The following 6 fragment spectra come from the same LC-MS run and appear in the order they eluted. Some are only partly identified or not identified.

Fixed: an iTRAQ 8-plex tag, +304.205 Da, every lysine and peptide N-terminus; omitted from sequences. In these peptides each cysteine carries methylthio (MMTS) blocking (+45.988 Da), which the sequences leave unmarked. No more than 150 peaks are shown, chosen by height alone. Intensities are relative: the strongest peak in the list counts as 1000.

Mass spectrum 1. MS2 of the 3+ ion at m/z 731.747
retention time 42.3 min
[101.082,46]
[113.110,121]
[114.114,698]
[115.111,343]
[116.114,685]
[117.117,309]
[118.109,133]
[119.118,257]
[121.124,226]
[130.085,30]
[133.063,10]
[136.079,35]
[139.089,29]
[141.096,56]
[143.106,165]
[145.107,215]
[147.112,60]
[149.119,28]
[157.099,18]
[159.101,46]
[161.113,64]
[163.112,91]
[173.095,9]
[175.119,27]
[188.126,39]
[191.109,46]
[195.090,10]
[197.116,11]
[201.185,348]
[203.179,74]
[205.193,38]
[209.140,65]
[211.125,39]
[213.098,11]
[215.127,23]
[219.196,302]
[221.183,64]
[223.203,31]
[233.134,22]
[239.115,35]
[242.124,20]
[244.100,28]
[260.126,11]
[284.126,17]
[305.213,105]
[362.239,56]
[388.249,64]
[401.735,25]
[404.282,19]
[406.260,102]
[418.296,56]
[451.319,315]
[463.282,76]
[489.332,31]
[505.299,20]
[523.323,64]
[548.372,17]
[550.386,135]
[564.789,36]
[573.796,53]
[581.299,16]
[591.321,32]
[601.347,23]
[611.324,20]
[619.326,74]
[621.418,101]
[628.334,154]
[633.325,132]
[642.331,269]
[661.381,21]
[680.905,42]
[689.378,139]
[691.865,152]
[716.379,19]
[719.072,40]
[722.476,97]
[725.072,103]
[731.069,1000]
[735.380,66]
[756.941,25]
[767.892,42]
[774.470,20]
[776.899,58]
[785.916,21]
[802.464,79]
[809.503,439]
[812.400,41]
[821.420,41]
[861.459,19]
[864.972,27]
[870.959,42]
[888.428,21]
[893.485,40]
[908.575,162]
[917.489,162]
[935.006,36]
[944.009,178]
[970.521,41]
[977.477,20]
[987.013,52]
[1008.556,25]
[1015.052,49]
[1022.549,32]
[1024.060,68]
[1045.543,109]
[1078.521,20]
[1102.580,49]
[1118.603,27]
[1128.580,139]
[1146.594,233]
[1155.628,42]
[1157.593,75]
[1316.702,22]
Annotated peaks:
y1 +K: 451.32
y2 +V: 550.39
y3 +A: 621.42
y4 +T: 722.48
y5 +S: 809.50
y6 +V: 908.58
y7 2+ +H: 523.32
y13 2+: 864.97
y14 2+ +G: 893.49
b1 +T: 406.26
b2 +G: 463.28
b4 +PE: 689.38
b5 +I: 802.46
b6 +D: 917.49
b7 +Q: 1045.54
b8 +T: 1146.59
b9 2+ +H: 642.33
b10 2+ +V: 691.87
b11 2+ +S: 735.38
b13 2+ +TA: 821.42
b14 2+ +V: 870.96
b8-H2O: 1128.58
b9-H2O 2+: 633.33
b12-H2O 2+: 776.90
a4: 661.38
a5: 774.47
a8: 1118.60
precursor-H2O 3+: 725.07
int(TH): 239.12
int(STA): 260.13
int(GPE): 284.13
cleaved tag: 305.21
reporter ion: 113.11
reporter ion: 114.11
reporter ion: 115.11
reporter ion: 116.11
reporter ion: 117.12
reporter ion: 118.11
reporter ion: 119.12
Peptide call: TGPEIDQTHVSTAVK as its M+2 isotope
Posterior probability: 99%

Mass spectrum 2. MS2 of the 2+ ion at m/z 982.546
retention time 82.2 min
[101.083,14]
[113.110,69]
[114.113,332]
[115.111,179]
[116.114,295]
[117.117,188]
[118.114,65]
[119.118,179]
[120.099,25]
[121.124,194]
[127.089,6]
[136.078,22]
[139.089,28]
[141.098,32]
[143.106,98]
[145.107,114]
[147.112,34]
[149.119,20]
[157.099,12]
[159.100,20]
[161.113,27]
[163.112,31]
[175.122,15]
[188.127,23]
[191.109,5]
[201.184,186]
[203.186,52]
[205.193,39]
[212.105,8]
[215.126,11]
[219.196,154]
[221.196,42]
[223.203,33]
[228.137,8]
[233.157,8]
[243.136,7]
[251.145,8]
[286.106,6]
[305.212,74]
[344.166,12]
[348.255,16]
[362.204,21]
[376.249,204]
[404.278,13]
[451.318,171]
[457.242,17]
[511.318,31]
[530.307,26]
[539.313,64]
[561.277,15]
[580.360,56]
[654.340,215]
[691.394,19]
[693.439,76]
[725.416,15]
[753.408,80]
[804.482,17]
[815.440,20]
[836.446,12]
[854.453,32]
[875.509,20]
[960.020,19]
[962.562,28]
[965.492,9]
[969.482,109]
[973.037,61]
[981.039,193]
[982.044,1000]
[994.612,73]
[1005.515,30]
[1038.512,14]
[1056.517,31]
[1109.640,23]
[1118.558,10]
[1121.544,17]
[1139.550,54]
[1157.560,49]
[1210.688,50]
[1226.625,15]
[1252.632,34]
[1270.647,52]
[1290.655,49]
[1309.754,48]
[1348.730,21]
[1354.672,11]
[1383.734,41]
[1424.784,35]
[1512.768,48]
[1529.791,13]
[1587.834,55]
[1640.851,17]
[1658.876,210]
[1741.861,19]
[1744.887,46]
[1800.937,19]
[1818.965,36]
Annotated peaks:
y1 +K: 451.32
y2 +E: 580.36
y3 +L: 693.44
y6 +STI: 994.61
y7 +D: 1109.64
y8 +T: 1210.69
y9 +V: 1309.75
y10 +D: 1424.78
y11 +Y: 1587.83
b1 +A: 376.25
b2 +Y: 539.31
b3 +D: 654.34
b4 +V: 753.41
b5 +T: 854.45
b6 +D: 969.48
b7 +S: 1056.52
b8 +T: 1157.56
b9 +I: 1270.65
b10 +L: 1383.73
b11 +E: 1512.77
b5-H2O: 836.45
b7-H2O: 1038.51
b8-H2O: 1139.55
b9-H2O: 1252.63
a1: 348.26
a2: 511.32
a4: 725.42
precursor-H2O 2+: 973.04
precursor 2+: 982.04
int(LE): 243.14
Y immonium: 136.08
cleaved tag: 305.21
reporter ion: 113.11
reporter ion: 114.11
reporter ion: 115.11
reporter ion: 116.11
reporter ion: 117.12
reporter ion: 118.11
reporter ion: 119.12
Peptide call: AYDVTDSTILEK as its M+1 isotope
Posterior probability: 99%

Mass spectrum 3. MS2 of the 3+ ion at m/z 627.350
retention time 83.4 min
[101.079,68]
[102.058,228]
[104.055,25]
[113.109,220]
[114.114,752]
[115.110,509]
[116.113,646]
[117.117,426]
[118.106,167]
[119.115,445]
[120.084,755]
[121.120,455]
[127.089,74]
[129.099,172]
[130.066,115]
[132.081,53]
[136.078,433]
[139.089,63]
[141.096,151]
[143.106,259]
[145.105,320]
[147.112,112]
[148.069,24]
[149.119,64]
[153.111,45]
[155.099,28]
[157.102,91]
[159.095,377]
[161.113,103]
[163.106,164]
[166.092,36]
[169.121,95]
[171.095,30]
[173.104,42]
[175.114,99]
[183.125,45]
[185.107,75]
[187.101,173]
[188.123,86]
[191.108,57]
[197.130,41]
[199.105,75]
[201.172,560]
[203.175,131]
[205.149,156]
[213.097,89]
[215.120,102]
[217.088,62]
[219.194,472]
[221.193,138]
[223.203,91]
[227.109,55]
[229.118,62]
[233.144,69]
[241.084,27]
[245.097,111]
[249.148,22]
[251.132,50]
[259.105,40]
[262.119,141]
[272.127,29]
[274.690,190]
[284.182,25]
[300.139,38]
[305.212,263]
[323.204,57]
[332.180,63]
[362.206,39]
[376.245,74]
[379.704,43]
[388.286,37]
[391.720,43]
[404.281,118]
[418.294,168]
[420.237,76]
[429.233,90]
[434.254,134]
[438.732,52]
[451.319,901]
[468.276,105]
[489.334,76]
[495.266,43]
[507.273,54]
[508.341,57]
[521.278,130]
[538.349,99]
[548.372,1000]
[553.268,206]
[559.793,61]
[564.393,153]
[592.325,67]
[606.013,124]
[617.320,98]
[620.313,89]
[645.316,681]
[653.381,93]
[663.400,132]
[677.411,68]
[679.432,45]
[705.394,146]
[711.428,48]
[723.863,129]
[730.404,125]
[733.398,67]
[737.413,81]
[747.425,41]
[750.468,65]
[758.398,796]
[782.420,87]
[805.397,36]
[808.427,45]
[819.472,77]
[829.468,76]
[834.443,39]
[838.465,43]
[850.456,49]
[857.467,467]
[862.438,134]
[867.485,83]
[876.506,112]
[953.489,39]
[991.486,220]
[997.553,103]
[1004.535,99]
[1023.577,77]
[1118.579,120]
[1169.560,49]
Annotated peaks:
y1 +K: 451.32
y2 +P: 548.37
y2 2+: 274.69
y3 +D: 663.40
y6 +GGV: 876.51
y7 +F: 1023.58
b4: 645.32
b5 +L: 758.40
b6 +V: 857.47
b7 +F: 1004.54
b9 +GG: 1118.58
a4: 617.32
a5: 730.40
a6: 829.47
int(FGG): 262.12
cleaved tag: 305.21
reporter ion: 113.11
reporter ion: 114.11
reporter ion: 115.11
reporter ion: 116.11
reporter ion: 117.12
reporter ion: 118.11
reporter ion: 119.12
reporter ion: 121.12
Peptide call: N(-nh3)GGELVFGGVDPK
Posterior probability: 70%
Could also be: something else (30%)

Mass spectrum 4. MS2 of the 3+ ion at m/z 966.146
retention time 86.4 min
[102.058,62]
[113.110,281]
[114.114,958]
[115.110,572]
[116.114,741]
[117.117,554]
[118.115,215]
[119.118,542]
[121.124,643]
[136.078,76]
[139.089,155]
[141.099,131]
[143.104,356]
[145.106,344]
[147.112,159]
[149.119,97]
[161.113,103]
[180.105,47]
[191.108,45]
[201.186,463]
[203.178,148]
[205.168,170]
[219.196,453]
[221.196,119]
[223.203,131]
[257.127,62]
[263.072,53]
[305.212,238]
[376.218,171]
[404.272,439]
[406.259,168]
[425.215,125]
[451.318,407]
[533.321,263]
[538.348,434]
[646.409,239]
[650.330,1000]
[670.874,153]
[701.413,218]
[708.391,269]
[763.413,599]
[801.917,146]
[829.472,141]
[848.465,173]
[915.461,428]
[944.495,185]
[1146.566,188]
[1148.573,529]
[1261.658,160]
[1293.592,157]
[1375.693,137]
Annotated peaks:
y1 +K: 451.32
y2 +S: 538.35
y3 +Y: 701.41
y4 +Q: 829.47
y5 +D: 944.50
y7 +DS: 1146.57
y8 +M(ox): 1293.59
b2 +VE: 533.32
b3 +L: 646.41
b5 +SD: 848.47
b8 +NGE: 1148.57
b9 +L: 1261.66
b10 +N: 1375.69
Y immonium: 136.08
cleaved tag: 305.21
reporter ion: 113.11
reporter ion: 114.11
reporter ion: 115.11
reporter ion: 116.11
reporter ion: 117.12
reporter ion: 118.12
reporter ion: 119.12
Peptide call: VELSDNGELNNLM(ox)DSDQYSK as its M+1 isotope
Posterior probability: 99%

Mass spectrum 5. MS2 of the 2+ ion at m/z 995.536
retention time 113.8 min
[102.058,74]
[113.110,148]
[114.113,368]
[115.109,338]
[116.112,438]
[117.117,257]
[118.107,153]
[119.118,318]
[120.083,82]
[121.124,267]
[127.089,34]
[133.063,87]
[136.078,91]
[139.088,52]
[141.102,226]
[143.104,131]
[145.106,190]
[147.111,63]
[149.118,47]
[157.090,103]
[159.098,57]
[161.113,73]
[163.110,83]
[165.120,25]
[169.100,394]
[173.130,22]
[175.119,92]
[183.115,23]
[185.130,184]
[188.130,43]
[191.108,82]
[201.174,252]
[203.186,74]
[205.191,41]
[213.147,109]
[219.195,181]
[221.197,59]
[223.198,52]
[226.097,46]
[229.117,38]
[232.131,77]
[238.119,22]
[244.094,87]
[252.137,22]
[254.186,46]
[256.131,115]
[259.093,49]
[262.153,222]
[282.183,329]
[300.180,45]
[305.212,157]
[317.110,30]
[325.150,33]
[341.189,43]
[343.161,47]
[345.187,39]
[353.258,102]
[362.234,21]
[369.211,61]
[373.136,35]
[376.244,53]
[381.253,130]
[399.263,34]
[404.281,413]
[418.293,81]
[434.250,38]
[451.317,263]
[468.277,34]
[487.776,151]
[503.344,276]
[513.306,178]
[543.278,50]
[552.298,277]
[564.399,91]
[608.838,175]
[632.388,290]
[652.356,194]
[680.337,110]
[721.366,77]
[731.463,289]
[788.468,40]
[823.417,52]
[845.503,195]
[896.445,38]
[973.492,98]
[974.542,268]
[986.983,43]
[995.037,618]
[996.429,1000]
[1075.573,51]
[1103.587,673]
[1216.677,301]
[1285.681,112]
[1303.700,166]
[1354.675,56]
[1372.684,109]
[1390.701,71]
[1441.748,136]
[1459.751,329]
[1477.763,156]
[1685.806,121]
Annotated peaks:
y1 +N: 133.06
y2 +V: 232.13
y5 +PAL: 513.31
b1 +V: 404.28
b2 +V: 503.34
b3 +E: 632.39
b4 +V: 731.46
b5 +N: 845.50
b6 +E: 974.54
b7 +E: 1103.59
b8 +L: 1216.68
b9 +S: 1303.70
b11 +SS: 1477.76
b9-H2O: 1285.68
b11-H2O: 1459.75
int(SPA-H2O): 238.12
int(SPA): 256.13
int(PAL): 282.18
int(EVN-H2O): 325.15
int(EVN): 343.16
int(SPAL): 369.21
int(NEE): 373.14
cleaved tag: 305.21
reporter ion: 113.11
reporter ion: 114.11
reporter ion: 115.11
reporter ion: 116.11
reporter ion: 117.12
reporter ion: 118.11
reporter ion: 119.12
Peptide call: VVEVNEELSSSPALVN
Posterior probability: 99%

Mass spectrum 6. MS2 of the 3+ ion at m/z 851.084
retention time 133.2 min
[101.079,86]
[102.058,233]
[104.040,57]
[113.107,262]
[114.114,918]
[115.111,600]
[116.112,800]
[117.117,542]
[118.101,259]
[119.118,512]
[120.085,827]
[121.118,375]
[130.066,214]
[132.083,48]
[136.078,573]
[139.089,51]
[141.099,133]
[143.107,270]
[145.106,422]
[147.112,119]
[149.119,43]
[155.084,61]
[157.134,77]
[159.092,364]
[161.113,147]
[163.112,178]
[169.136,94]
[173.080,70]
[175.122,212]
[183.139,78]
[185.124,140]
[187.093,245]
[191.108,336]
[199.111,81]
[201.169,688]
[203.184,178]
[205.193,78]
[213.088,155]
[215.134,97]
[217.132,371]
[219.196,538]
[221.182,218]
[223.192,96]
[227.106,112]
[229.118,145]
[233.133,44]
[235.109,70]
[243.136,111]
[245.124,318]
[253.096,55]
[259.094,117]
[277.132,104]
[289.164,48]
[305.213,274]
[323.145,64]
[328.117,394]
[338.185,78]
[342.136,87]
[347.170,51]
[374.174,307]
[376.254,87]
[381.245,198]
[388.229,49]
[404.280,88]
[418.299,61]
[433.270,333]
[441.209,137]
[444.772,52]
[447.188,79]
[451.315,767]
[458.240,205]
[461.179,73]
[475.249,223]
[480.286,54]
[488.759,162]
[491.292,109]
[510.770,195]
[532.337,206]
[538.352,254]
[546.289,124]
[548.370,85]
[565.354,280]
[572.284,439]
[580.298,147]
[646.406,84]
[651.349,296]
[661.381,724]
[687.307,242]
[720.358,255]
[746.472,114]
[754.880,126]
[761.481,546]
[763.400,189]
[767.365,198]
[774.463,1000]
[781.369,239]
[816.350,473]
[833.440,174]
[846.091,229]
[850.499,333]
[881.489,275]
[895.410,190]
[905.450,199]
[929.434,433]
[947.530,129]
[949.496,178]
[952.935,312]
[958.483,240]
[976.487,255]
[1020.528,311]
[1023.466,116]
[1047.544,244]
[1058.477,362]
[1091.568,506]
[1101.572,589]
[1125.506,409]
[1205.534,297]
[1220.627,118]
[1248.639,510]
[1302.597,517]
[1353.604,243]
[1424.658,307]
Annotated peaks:
y1 +R: 175.12
y4 +PGE: 458.24
y5 +N: 572.28
y6 +D: 687.31
y7 +E: 816.35
y8 +I: 929.43
y9 +E: 1058.48
y10 +F: 1205.53
y11 +P: 1302.60
b1 +Q: 433.27
b2 +V: 532.34
b3 +E: 661.38
b4 +I: 774.46
b7 +PDD: 1101.57
b8 +F: 1248.64
y4-NH3: 441.21
a4: 746.47
int(PDD): 328.12
int(PFE): 374.17
cleaved tag: 305.21
reporter ion: 113.11
reporter ion: 114.11
reporter ion: 115.11
reporter ion: 116.11
reporter ion: 117.12
reporter ion: 119.12
reporter ion: 121.12
Peptide call: QVEIPDDFPFEIEDNPGER as its M+1 isotope
Posterior probability: 99%

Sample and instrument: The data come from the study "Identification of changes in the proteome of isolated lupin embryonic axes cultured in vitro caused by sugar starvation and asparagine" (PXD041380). Species in the dataset: Lupinus albus and Lupinus mutabilis. The study asks how sugar starvation and asparagine feeding change the proteome of lupin embryonic axes, with a focus on lipid breakdown, peroxisomes and autophagy. Embryonic axes of white lupin and Andean lupin were isolated from imbibed seeds and cultured for 96 h in the dark on Heller medium with or without 60 mM sucrose, each with or without 35 mM asparagine. Proteins were compared by multiplexed iTRAQ labelling in three independent experiments. The digesting enzyme was trypsin. Run on Q Exactive.